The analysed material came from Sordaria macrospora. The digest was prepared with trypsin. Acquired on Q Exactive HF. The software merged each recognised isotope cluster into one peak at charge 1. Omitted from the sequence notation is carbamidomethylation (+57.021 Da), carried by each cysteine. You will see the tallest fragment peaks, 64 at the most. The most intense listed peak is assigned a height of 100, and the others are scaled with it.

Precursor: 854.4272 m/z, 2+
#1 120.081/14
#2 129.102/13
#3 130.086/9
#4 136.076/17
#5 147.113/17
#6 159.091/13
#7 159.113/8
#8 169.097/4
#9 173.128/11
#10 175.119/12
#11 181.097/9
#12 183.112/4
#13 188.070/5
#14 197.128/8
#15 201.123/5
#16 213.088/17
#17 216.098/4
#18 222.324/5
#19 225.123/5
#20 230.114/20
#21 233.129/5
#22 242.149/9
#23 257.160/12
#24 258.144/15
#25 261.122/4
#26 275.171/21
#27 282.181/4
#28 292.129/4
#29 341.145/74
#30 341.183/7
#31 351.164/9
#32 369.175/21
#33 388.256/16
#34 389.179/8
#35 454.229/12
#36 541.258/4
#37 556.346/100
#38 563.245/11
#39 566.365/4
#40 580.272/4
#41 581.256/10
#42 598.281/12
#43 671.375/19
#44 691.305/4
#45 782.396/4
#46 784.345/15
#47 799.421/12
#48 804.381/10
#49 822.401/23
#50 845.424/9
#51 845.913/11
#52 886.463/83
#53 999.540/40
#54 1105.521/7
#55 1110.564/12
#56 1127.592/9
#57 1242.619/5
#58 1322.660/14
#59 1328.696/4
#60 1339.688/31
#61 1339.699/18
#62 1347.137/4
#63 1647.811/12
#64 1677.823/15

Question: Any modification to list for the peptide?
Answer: Yes, the peptide has cyclisation to pyroglutamate on the N-terminus.

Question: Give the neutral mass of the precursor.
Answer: 1706.840 Da, from (m/z − 1.00728) × 2.

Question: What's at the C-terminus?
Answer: K, that is, lysine.

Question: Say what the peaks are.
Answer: 147.113 y1, 275.171 y2, 388.256 y3, 556.346 y5, 671.375 y6, 799.421 y7, 886.463 y8, 999.540 y9, 1127.592 y10, 1242.619 y11, 1339.688 y12, 225.123 b2, 369.175 b4, 581.256 b6, 822.401 b8, 129.102 y1-H2O, 130.086 y1-NH3, 257.160 y2-H2O, 258.144 y2-NH3, 782.396 y7-NH3, 1110.564 y10-NH3, 1322.660 y12-NH3, 351.164 b4-H2O, 563.245 b6-H2O, 691.305 b7-H2O, 804.381 b8-H2O, 197.128 a2, 341.183 a4, 845.424 prec-H2O^2+, 845.913 prec-NH3^2+, 169.097 PA internal, 173.128 LS-CO internal, 183.112 LS-H2O internal, 201.123 LS internal, 213.088 PD internal, 216.098 SQ internal, 242.149 QL internal, 282.181 PAL internal, 341.145 PDQ internal, 454.229 PDQL internal, 541.258 PDQLS internal

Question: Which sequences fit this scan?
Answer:
1) [-17.0265]-QLGSPDQLSQDPALQK: 0.99

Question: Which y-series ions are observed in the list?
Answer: y1, y2, y3, y5, y6, y7, y8, y9, y10, y11 and y12.